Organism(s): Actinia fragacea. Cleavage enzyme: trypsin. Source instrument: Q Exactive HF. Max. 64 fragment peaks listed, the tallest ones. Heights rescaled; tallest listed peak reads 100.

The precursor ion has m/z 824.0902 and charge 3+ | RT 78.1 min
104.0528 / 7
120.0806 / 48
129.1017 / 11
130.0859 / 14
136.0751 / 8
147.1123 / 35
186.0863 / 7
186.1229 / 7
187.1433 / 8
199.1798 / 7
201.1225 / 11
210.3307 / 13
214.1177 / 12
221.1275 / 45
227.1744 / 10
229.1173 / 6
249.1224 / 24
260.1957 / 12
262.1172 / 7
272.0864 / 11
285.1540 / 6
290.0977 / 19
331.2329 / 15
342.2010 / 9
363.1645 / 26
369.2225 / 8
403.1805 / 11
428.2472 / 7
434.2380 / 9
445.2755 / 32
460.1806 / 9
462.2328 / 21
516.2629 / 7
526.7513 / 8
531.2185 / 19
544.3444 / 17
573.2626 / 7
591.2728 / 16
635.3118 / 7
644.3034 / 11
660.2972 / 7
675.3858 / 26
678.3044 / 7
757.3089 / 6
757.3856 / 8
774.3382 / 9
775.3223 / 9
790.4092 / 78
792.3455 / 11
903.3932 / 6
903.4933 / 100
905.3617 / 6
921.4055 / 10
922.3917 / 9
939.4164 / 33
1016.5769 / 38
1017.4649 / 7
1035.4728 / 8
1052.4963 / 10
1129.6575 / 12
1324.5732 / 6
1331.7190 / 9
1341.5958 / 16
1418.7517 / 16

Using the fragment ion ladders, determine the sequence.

For the precursor at m/z 824.0902 in charge state 3+, the neutral mass is 2469.249 Da.

y ions in order from the C-terminus, measured from water plus a proton (19.018):
y1 147.1123: +128.0945 = K
y2 260.1957: +113.0834 = L/I
y3 331.2329: +71.0372 = A
y4 445.2755: +114.0426 = N
y5 544.3444: +99.0689 = V
y6 675.3858: +131.0414 = M
y7 790.4092: +115.0234 = D
y8 903.4933: +113.0841 = L/I
y9 1016.5769: +113.0836 = L/I
y10 1129.6575: +113.0806 = L/I
y12 1331.7190: +202.0615 = a gap (could be A + M, or D + S, in either order)
y13 1418.7517: +87.0327 = S
Difference between MH+ and the last y ion: 1051.50 = a gap, not read here

With a proton (1.007) as the starting point, the b ladder from the N-terminus reads:
b2 249.1224: +248.1151 = a gap (could be F + T, in either order)
b3 363.1645: +114.0421 = N
b4 462.2328: +99.0683 = V
b5 591.2728: +129.0400 = E
b6 678.3044: +87.0316 = S
b7 792.3455: +114.0411 = N
b8 939.4164: +147.0709 = F
b9 1052.4963: +113.0799 = L/I
b? 1341.5958: +289.0995 = a gap, not read here

Combined: [248.1151 Da]NVESNFLS[202.0615 Da]LLLDMVNALK. These steps give only the mass of each gap. L stands for leucine or isoleucine, which have the same mass.

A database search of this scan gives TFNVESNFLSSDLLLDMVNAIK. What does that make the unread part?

The gap of 248.1151 is TF, calculated 248.116.
The gap of 202.0615 is SD, calculated 202.059.
Whole peptide: calculated 2469.246 Da, measured 2469.249.

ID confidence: 0.99
Identified fragments:
  903.4933 y(8)
  790.4092 y(7)
  120.0806 immonium F
  221.1275 a(2)
  1016.5769 y(9)
  147.1123 y(1)
  939.4164 b(8)
  445.2755 y(4)
  675.3858 y(6)
  363.1645 b(3)
  249.1224 b(2)
  462.2328 b(4)
  290.0977 internal SSD
  544.3444 y(5)
  1418.7517 y(13)
  1341.5958 b(12)
  591.2728 b(5)
  331.2329 y(3)
  130.0859 y(1)-NH3
  214.1177 internal NV
  1129.6575 y(10)
  260.1957 y(2)
  272.0864 internal SSD-H2O
  403.1805 internal LSSD
  792.3455 b(7)
  129.1017 y(1)-H2O
  201.1225 internal LS
  921.4055 b(8)-H2O
  1052.4963 b(9)
  227.1744 internal LL
  774.3382 b(7)-H2O
  434.2380 a(4)
  922.3917 b(8)-NH3
  342.2010 internal DLL
  460.1806 internal DMVN
  775.3223 b(7)-NH3
  1331.7190 y(12)
  1035.4728 b(9)-NH3
  199.1798 internal LL-CO
  186.1229 internal NV-CO
  660.2972 b(6)-H2O
  573.2626 b(5)-H2O
  428.2472 y(4)-NH3
  186.0863 internal NA
  104.0528 immonium M
  678.3044 b(6)
  262.1172 internal FN
  229.1173 internal VE
  1324.5732 b(12)-NH3
  285.1540 internal VNA